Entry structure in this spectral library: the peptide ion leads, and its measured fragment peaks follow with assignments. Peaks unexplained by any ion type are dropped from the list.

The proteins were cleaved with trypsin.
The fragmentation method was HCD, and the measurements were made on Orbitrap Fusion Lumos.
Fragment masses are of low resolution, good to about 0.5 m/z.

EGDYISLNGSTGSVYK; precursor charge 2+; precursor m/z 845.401
284.10/18 b3-18, 302.20/31 b3, 310.14/15 y2,
437.17/35 a4, 447.23/11 b4-18, 465.16/29 b4,
550.27/17 a5, 553.25/13 y5, 654.49/26 y6,
655.46/11 y6+i, 741.44/9 y7, 760.35/11 b7-18,
798.49/19 y8, 836.54/9 p-18^2, 912.45/39 y9,
913.50/17 y9+i, 1025.62/31 y10, 1095.65/22 y11-17,
1112.66/100 y11, 1113.66/39 y11+i, 1225.74/15 y12,
1226.65/13 y12+i
Confidence: very high

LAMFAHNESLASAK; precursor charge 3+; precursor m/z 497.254
157.11/42 a2, 185.19/30 b2, 218.21/12 y2,
305.22/19 y3, 376.29/12 y4, 478.94/86 y9^2,
489.33/7 y5, 514.48/50 y10^2, 576.39/14 y6,
577.33/5 y6+i, 588.07/69 y11^2, 653.60/100 y12^2,
680.09/11 y13-18^2, 689.09/90 y13^2, 705.44/17 y7,
706.45/6 y7+i, 801.45/7 y8-18, 819.48/51 y8,
820.44/24 y8+i, 939.48/5 y9-17, 956.52/30 y9,
957.50/16 y9+i, 1001.53/10 b9, 1002.52/7 b9+i,
1027.60/23 y10, 1028.56/15 y10+i, 1174.67/8 y11,
1175.65/5 y11+i
Confidence: very high